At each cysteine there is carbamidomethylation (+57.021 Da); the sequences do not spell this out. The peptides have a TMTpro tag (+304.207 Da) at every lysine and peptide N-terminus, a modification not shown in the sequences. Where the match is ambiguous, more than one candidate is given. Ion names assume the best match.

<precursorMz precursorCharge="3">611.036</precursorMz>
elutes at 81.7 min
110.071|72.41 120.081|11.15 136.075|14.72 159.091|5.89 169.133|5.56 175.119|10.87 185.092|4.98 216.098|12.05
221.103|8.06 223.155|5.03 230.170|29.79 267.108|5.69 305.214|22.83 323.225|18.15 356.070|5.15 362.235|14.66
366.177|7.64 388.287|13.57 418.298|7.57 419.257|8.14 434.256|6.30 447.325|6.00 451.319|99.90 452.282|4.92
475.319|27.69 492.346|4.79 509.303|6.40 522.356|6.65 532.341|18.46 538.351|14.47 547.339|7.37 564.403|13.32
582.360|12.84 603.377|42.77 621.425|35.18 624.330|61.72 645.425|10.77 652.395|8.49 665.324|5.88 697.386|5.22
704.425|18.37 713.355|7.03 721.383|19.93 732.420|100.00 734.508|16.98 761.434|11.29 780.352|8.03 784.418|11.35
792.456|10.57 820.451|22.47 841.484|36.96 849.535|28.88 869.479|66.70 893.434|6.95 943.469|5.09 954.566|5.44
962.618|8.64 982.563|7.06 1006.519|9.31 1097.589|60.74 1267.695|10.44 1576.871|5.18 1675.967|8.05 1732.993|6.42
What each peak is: 451.319 [y(1)], 564.403 [y(2)], 621.425 [y(3)], 734.508 [y(4)], 849.535 [y(5)], 962.618 [y(6)], 362.235 [b(1)], 475.319 [b(2)], 603.377 [b(3)], 732.420 [b(4)], 869.479 [b(5)], 982.563 [b(6)], 1097.589 [b(7)], 1267.695 [b(9)], 447.325 [a(2)], 704.425 [a(4)], 841.484 [a(5)], 954.566 [a(6)], 267.108 [internal-EH], 366.177 [internal-HID], 110.071 [imm(H)], 305.214 [intact tag]
Match: GIQEHIDLGIK - 0.99
Mods: only the fixed ones
Monoisotopic mass: 1830.0860 Da
Matched intensity: 60%
Cleavages seen: 10 of 10
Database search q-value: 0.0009
Protein: Large ribosomal subunit protein uL5 (Rpl11, Q9CXW4)
Protein positions: 108-118
Species: Mus musculus
Cleavage: one end was not made by the enzyme

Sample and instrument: Organism(s): Mus musculus. Conditions of this sample: material: chondrocytes; extract: total protein (unenriched); fraction: 05. The protease here was trypsin. Acquisition was done on Orbitrap Fusion Lumos.